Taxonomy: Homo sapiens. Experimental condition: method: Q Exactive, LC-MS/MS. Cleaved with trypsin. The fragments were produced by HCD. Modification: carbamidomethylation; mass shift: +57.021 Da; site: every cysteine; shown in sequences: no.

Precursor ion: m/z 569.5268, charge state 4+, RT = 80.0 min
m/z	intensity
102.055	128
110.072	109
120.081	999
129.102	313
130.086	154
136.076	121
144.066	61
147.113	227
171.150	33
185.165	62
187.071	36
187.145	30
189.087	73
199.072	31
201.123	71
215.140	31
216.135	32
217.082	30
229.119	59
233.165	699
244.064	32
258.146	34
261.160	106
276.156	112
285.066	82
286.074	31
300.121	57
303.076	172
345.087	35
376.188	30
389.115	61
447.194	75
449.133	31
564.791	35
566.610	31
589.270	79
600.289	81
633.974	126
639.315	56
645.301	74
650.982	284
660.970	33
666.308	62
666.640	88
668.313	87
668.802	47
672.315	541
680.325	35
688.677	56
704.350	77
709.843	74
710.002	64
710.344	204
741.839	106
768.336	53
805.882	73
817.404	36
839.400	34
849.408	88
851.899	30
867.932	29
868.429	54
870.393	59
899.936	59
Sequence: FIDTTSKFGHGRFQTM(ox)EEK
How sure: near certain, 99%
Chemical formula: C100H151N27O32S; Calculated mass: 2274.0739 Da; Share of listed intensity explained: 70%; Bonds covered: 10 of 18; Observed mass: 2274.078 Da
Peaks accounted for:
102.055: immonium E
110.072: immonium H
120.081: immonium F
129.102: y1-H2O
130.086: y1-NH3
147.113: y1
189.087: internal TS
199.072: internal DT-H2O
201.123: internal ID-CO
216.135: internal SK
217.082: internal DT
229.119: internal ID
233.165: a2
258.146: y2-H2O
261.160: b2
276.156: y2
376.188: b3
566.610: y14³⁺
600.289: y15³⁺
633.974: y16³⁺
668.313: y11²⁺
672.315: y17³⁺
709.843: y12-CH4SO²⁺
710.002: y18³⁺
710.344: b18³⁺
741.839: y12²⁺
805.882: y13²⁺
817.404: y14-CH4SO²⁺
849.408: y14²⁺
867.932: y15-CH4SO²⁺
868.429: y15-CH4SO²⁺ iso1
899.936: y15²⁺